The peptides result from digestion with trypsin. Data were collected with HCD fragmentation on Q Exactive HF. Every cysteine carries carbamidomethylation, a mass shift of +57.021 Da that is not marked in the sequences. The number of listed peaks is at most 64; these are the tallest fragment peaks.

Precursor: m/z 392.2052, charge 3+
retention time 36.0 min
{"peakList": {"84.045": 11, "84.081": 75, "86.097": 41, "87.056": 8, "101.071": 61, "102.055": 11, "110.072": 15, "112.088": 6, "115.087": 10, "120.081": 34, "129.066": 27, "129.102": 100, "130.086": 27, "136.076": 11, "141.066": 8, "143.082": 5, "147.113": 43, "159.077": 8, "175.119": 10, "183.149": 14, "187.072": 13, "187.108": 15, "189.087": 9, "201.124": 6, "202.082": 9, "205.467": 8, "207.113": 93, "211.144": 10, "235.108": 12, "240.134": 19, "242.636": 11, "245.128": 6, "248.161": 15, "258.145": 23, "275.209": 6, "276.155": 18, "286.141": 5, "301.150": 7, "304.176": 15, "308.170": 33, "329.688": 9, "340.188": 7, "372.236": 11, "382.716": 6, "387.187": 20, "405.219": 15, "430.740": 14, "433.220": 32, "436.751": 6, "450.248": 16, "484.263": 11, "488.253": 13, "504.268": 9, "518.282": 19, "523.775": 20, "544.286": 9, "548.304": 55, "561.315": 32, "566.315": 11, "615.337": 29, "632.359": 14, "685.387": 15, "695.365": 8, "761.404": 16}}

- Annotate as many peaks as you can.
    147.11 y1 +K
  276.16 y2 +E
  504.27 y4 +VE
  632.36 y5 +K
  761.40 y6 +E
  430.74 y7(2+) +V
  488.25 y8(2+) +D
  523.78 y9(2+) +A
  129.07 b2 +GA
  129.10 y1-H2O
  130.09 y1-NH3
  258.15 y2-H2O
  387.19 y3-H2O
  615.34 y5-NH3
  308.17 y5-NH3(2+)
  101.07 a2
  286.14 int. ADV
  84.05 imm(E-H2O)
  84.08 imm(K-NH3)
  102.06 imm(E)

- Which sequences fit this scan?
  GAADVEKVEEK - 0.99

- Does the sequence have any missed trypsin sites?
  The chain stayed uncut after K7, which makes 1.

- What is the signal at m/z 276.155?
  You are looking at y2 at m/z 276.155, which corresponds to the last 2 residues (EK), charge 1+.